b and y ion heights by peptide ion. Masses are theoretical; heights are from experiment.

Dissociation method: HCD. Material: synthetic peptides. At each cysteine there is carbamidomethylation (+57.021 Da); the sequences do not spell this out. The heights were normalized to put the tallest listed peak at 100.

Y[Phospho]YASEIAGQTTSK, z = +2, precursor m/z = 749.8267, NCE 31
147.113 [4] = y1 | 234.145 [9] = y2 | 335.193 [11] = y3 | 407.100 [100] = b2 | 436.240 [17] = y4 | 478.137 [45] = b3 |
564.299 [4] = y5 | 565.169 [12] = b4 | 621.320 [41] = y6 | 692.357 [69] = y7 | 694.212 [15] = b5 | 805.441 [38] = y8 |
807.296 [5] = b6 | 878.333 [2] = b7 | 934.484 [21] = y9 | 1021.516 [38] = y10 | 1092.553 [59] = y11

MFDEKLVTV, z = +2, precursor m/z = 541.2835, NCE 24
118.086 [17] = y1 | 219.134 [63] = y2 | 279.116 [41] = b2 | 318.202 [2] = y3 | 394.143 [9] = b3 | 431.286 [2] = y4 |
432.220 [2] = b7^2 | 475.763 [7] = y8^2 | 482.744 [14] = b8^2 | 523.186 [5] = b4 | 559.381 [6] = y5 | 651.281 [3] = b5 |
688.424 [12] = y6 | 764.365 [12] = b6 | 803.451 [100] = y7 | 863.433 [59] = b7 | 950.519 [44] = y8 | 964.481 [26] = b8

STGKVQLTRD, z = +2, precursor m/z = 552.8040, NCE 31
134.045 [10] = y1 | 189.087 [13] = b2 | 290.146 [5] = y2 | 374.203 [10] = b4 | 391.194 [12] = y3 | 430.253 [19] = y7^2 |
458.764 [30] = y8^2 | 473.272 [23] = b5 | 486.285 [5] = b9^2 | 504.278 [25] = y4 | 509.288 [15] = y9^2 | 601.330 [7] = b6 |
632.336 [85] = y5 | 731.405 [100] = y6 | 859.500 [7] = y7 | 916.521 [48] = y8

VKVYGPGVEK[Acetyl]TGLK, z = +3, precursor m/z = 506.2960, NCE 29
147.113 [24] = y1 | 228.171 [13] = b2 | 260.197 [10] = y2 | 294.689 [3] = y5^2 | 317.218 [34] = y3 | 327.239 [6] = b3 |
351.203 [6] = b7^2 | 408.745 [6] = y7^2 | 418.266 [42] = y4 | 485.782 [31] = y9^2 | 490.302 [8] = b4 | 514.293 [16] = y10^2 |
547.324 [19] = b5 | 550.311 [2] = b10^2 | 588.372 [51] = y5 | 595.824 [3] = y11^2 | 629.346 [2] = b12^2 | 645.359 [2] = y12^2 |
701.398 [62] = b7 | 709.406 [15] = y13^2 | 717.414 [100] = y6 | 800.466 [15] = b8 | 816.483 [13] = y7 | 873.504 [30] = y8 |
929.509 [2] = b9 | 1027.578 [3] = y10 | 1099.615 [2] = b10

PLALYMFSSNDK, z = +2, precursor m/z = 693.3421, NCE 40
147.113 [12] = y1 | 211.144 [100] = b2 | 262.140 [20] = y2 | 282.181 [98] = b3 | 376.183 [19] = y3 | 395.265 [11] = b4 |
463.215 [25] = y4 | 550.247 [31] = y5 | 558.329 [2] = b5 | 697.315 [19] = y6 | 828.356 [12] = y7 | 991.419 [9] = y8 |
1104.503 [4] = y9 | 1175.540 [5] = y10 | 1288.624 [2] = y11

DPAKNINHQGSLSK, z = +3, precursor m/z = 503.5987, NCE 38
147.113 [77] = y1 | 213.087 [64] = b2 | 234.145 [100] = y2 | 284.124 [36] = b3 | 347.229 [16] = y3 | 378.704 [36] = y7^2 |
412.219 [11] = b4 | 434.261 [9] = y4 | 435.725 [11] = y8^2 | 445.728 [9] = b8^2 | 491.282 [77] = y5 | 509.757 [6] = b9^2 |
526.262 [17] = b5 | 538.268 [6] = b10^2 | 549.289 [32] = y10^2 | 581.784 [10] = b11^2 | 613.336 [37] = y11^2 | 619.341 [47] = y6 |
639.346 [10] = b6 | 648.855 [48] = y12^2 | 697.381 [8] = y13^2 | 753.389 [13] = b7 | 756.400 [42] = y7 | 870.443 [32] = y8 |
890.448 [10] = b8 | 983.527 [14] = y9 | 1018.506 [4] = b9 | 1097.570 [16] = y10

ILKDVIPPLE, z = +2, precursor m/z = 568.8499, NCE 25
148.060 [6] = y1 | 227.175 [5] = b2 | 358.197 [8] = y3 | 390.255 [13] = b7^2 | 438.781 [11] = b8^2 | 455.250 [100] = y4 |
470.297 [2] = b4 | 495.323 [4] = b9^2 | 568.334 [2] = y5 | 569.366 [10] = b5 | 682.450 [49] = b6 | 779.503 [5] = b7 |
876.555 [2] = b8 | 910.524 [10] = y8 | 989.639 [4] = b9 | 1023.608 [2] = y9

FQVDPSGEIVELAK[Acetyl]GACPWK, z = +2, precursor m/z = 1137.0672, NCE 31
276.134 [100] = b2 | 375.203 [10] = b3 | 430.245 [32] = y3 | 490.230 [7] = b4 | 590.276 [21] = y4 | 718.334 [47] = y6 |
888.440 [34] = y7 | 892.456 [9] = y16^2 | 959.477 [44] = y8 | 1072.561 [28] = y9 | 1201.603 [41] = y10 | 1300.672 [48] = y11 |
1413.756 [19] = y12 | 1599.820 [6] = y14 | 1686.852 [7] = y15 | 1783.905 [32] = y16

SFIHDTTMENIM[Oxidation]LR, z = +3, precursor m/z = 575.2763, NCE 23
175.119 [14] = y1 | 288.203 [29] = y2 | 435.238 [71] = y3 | 531.732 [29] = b9^2 | 588.753 [29] = b10^2 | 662.365 [100] = y5 |
745.361 [29] = y12^2 | 791.408 [57] = y6 | 802.373 [71] = b7 | 933.413 [29] = b8 | 1062.456 [29] = b9

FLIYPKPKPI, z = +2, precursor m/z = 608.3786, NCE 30
132.102 [2] = y1 | 229.155 [65] = y2 | 261.160 [100] = b2 | 340.229 [9] = y6^2 | 374.244 [42] = b3 | 421.760 [15] = y7^2 |
454.302 [25] = y4 | 478.302 [17] = y8^2 | 534.844 [12] = y9^2 | 537.307 [6] = b4 | 542.831 [3] = b9^2 | 582.397 [6] = y5 |
679.450 [88] = y6 | 842.513 [62] = y7 | 955.598 [42] = y8 | 987.603 [18] = b8

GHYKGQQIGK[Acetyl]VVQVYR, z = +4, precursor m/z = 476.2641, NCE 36
175.119 [33] = y1 | 195.088 [29] = b2 | 336.167 [5] = b6^2 | 338.182 [26] = y2 | 358.151 [12] = b3 | 400.196 [9] = b7^2 |
437.251 [44] = y3 | 456.738 [16] = b8^2 | 485.249 [11] = b9^2 | 486.246 [5] = b4 | 543.267 [1] = b5 | 565.309 [100] = y4 |
570.301 [21] = b10^2 | 619.836 [2] = b11^2 | 664.378 [34] = y5 | 671.326 [8] = b6 | 763.446 [5] = y6 | 799.385 [20] = b7 |
912.469 [9] = b8 | 969.490 [10] = b9 | 1139.596 [4] = b10

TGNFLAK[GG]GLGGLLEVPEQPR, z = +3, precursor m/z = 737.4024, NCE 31
159.076 [3] = b2 | 175.119 [1] = y1 | 272.172 [5] = y2 | 273.119 [10] = b3 | 313.666 [15] = y5^2 | 363.201 [4] = y6^2 |
400.230 [5] = y3 | 420.188 [7] = b4 | 529.273 [2] = y4 | 533.272 [6] = b5 | 565.801 [1] = b11^2 | 604.309 [3] = b6 |
622.343 [3] = b12^2 | 626.326 [100] = y5 | 678.885 [1] = b13^2 | 725.394 [25] = y6 | 743.407 [1] = b14^2 | 803.949 [4] = y14^2 |
839.468 [4] = y15^2 | 846.447 [4] = b7 | 854.437 [41] = y7 | 896.010 [2] = y16^2 | 903.468 [2] = b8 | 967.521 [18] = y8 |
969.544 [3] = y17^2 | 1016.552 [3] = b9 | 1073.574 [1] = b10 | 1080.605 [1] = y9 | 1130.595 [3] = b11 | 1137.626 [2] = y10 |
1194.648 [4] = y11 | 1243.679 [4] = b12 | 1364.753 [2] = y13 | 1485.806 [2] = b14

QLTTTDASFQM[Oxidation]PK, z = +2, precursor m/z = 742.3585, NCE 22
242.150 [50] = b2 | 244.166 [32] = y2 | 343.198 [18] = b3 | 391.201 [26] = y3 | 444.245 [4] = b4 | 519.260 [16] = y4 |
520.740 [7] = y9^2 | 545.293 [8] = b5 | 571.263 [12] = y10^2 | 621.787 [14] = y11^2 | 660.320 [8] = b6 | 666.328 [23] = y5 |
678.329 [4] = y12^2 | 731.357 [8] = b7 | 753.360 [62] = y6 | 824.397 [42] = y7 | 939.424 [78] = y8 | 1040.472 [55] = y9 |
1141.519 [42] = y10 | 1240.551 [8] = b11 | 1242.567 [100] = y11

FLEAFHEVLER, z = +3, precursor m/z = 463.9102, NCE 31
175.119 [40] = y1 | 261.160 [15] = b2 | 391.711 [100] = y6^2 | 417.246 [32] = y3 | 465.246 [49] = y7^2 | 500.764 [23] = y8^2 |
516.314 [62] = y4 | 565.285 [56] = y9^2 | 621.828 [29] = y10^2 | 645.357 [99] = y5 | 782.416 [62] = y6 | 929.484 [17] = y7 |
1000.521 [16] = y8